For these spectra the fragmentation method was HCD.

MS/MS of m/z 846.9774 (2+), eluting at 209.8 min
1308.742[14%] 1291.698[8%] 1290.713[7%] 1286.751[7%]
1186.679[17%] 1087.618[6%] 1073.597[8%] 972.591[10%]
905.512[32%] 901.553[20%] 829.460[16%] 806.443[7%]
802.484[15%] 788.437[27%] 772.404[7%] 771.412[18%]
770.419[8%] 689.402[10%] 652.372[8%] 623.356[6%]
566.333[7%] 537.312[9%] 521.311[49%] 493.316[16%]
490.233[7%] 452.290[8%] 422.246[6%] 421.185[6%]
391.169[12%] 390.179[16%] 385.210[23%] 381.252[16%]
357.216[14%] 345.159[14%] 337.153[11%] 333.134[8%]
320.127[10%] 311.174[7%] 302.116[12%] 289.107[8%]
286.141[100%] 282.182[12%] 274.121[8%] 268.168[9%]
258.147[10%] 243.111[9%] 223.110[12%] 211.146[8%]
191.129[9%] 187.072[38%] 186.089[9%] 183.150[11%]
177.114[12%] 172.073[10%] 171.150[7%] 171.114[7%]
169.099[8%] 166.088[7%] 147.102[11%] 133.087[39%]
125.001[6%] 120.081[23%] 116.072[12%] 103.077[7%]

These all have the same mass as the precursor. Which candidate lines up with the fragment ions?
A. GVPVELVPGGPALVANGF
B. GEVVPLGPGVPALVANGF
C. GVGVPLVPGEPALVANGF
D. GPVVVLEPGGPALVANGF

Which one? B, GEVVPLGPGVPALVANGF.

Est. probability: 0.99
Interpreted peaks:
m/z 166.09: y1
m/z 223.11: y2
m/z 337.15: y3
m/z 788.44: y8
m/z 1308.74: y14
m/z 187.07: b2
m/z 286.14: b3
m/z 385.21: b4
m/z 652.37: b7
m/z 806.44: b9
m/z 905.51: b10
m/z 1073.60: b12
m/z 1186.68: b13
m/z 320.13: y3-NH3
m/z 390.18: y4-H2O
m/z 391.17: y4-NH3
m/z 490.23: y5-NH3
m/z 771.41: y8-NH3
m/z 1291.70: y14-NH3
m/z 258.15: a3
m/z 357.22: a4
m/z 169.10: PA internal
m/z 171.11: LG internal
m/z 172.07: NG internal
m/z 183.15: PL-CO internal
m/z 186.09: AN internal
m/z 211.15: PL internal
m/z 243.11: ANG internal
m/z 268.17: PLG internal
m/z 282.18: PAL internal
m/z 311.17: GPGV internal
m/z 381.25: VPAL internal
m/z 452.29: PALVA internal
m/z 521.31: PLGPGV internal
m/z 566.33: PALVAN internal
m/z 120.08: F immonium